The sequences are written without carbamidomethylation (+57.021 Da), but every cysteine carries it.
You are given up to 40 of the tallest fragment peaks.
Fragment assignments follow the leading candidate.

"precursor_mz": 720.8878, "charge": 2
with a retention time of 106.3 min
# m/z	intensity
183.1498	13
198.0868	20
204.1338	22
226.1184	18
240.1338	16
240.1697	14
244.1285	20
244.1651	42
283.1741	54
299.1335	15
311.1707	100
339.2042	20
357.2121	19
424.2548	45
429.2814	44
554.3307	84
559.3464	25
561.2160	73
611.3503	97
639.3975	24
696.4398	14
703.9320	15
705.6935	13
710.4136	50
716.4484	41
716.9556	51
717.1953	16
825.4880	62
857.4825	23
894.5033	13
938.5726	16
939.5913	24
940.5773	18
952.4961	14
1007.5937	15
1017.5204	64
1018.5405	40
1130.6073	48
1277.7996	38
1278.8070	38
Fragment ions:
b3: 311.17
y7: 611.35
y6: 554.33
y10: 1017.52
a3: 283.17
y8: 710.41
y11: 1130.61
b4: 424.25
y9: 857.48
y2: 204.13
b2: 198.09
Leading candidate: [Carbamyl]-GPILCFVGPPGVGK [confident, 99%]
Precursor mass error: +1.1 ppm; Cleavages seen: 8 of 13; Protein match: Lon protease homolog 2, peroxisomal (LONP2, Q86WA8); Measured neutral mass: 1439.761 Da

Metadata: Taxonomy: Homo sapiens. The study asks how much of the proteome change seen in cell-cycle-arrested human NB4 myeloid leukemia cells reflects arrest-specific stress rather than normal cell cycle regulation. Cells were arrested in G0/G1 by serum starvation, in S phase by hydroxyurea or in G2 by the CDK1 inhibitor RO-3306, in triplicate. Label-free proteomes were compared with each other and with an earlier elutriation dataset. Experimental condition: strain: NB4; material: cells; medium: RPMI-1640; method: label-free nanoLC-MS/MS, Q Exactive, Top10 HCD. Protease: trypsin. Fragmentation used: HCD.